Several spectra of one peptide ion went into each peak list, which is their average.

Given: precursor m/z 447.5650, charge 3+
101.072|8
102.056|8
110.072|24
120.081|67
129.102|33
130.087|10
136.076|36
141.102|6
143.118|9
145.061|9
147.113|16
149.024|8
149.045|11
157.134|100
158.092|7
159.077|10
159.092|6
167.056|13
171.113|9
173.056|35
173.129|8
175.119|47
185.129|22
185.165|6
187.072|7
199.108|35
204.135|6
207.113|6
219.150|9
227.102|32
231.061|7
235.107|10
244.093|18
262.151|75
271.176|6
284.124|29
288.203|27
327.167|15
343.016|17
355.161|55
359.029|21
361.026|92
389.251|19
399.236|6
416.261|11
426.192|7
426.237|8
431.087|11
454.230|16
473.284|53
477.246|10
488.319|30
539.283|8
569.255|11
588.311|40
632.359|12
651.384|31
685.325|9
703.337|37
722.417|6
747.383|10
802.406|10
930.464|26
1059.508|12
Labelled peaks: y1 at 175.119 | y2 at 288.203 | y3 at 416.261 | y4 at 473.284 | y5 at 588.311 | y6 at 703.337 | y7 at 802.406 | y9 at 930.464 | y10 at 1059.508 | b2 at 185.129 | b6 at 539.283 | y1-NH3 at 158.092 | y2-NH3 at 271.176 | y3-NH3 at 399.236 | y6-H2O at 685.325 | a2 at 157.134 | int PEG at 284.124 | int PEGA at 355.161 | int PEGAV at 454.230 | int PEGAVD at 569.255 | imm(Q) at 101.072 | imm(E) at 102.056
Interpretation: AIPEGAVDN[Deamidated]GQLR
Reliability: 99%
Runners-up: none
Cleavages seen: 10 of 12; Source protein: Ketol-acid reductoisomerase (NADP(+)) (ilvC, P05793); Position in protein: 447-459; Order not shown by the fragments: A1-I2, G5-A6

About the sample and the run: The sample is from Escherichia coli. Ion dissociation was performed by HCD.